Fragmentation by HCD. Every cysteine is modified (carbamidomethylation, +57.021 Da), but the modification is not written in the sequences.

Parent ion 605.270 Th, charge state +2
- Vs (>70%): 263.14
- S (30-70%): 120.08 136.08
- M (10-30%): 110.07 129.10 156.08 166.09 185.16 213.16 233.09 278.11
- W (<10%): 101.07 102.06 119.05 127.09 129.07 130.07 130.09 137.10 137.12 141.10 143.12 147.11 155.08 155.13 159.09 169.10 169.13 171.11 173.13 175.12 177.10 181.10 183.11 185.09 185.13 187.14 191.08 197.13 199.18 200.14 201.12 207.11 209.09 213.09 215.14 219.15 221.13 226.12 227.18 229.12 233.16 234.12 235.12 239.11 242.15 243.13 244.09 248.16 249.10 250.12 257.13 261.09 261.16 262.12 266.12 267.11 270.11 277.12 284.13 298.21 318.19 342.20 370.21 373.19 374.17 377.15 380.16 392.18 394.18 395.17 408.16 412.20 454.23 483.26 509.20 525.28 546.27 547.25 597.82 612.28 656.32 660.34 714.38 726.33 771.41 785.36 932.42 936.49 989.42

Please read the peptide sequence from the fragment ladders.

The precursor m/z of 605.270 at charge 2+ translates to a neutral mass of 1208.525 Da.

y ions in order from the C-terminus, measured from water plus a proton (19.018):
y1 156.08: +137.06 = H
y2 284.13: +128.05 = Q
y3 412.20: +128.07 = Q
y4 525.28: +113.08 = L/I
y5 656.32: +131.04 = M
y6 785.36: +129.04 = E
y7 932.42: +147.06 = F
Remainder from the last y ion to MH+: 277.11 = a gap that may be N + Y (this step gives no order)

Combined: <277.11>FEMLQQH. These steps give only the mass of each gap. I and L are not distinguished.

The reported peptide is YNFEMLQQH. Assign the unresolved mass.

277.11 Da is YN, whose residues add up to 277.106.
Total: 1208.528 Da calculated, 1208.525 Da from the precursor.

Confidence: 0.99
Annotation: y1 156.08, y2 284.13, y3 412.20, y4 525.28, y4(2+) 263.14, y5 656.32, y6 785.36, y7 932.42, b2 278.11, y2-18 266.12, y2-17 267.11, y3-18 394.18, y3-17 395.17, b2-17 261.09, b3-17 408.16, a2 250.12, int NF-28 234.12, int LQ 242.15, int QQ 257.13, int NF 262.12, int FE 277.12, int LQQ 370.21, int MLQ 373.19, int EML 374.17, Imm-Q 101.07, Imm-E 102.06, Imm-H 110.07, Imm-F 120.08, Imm-Y 136.08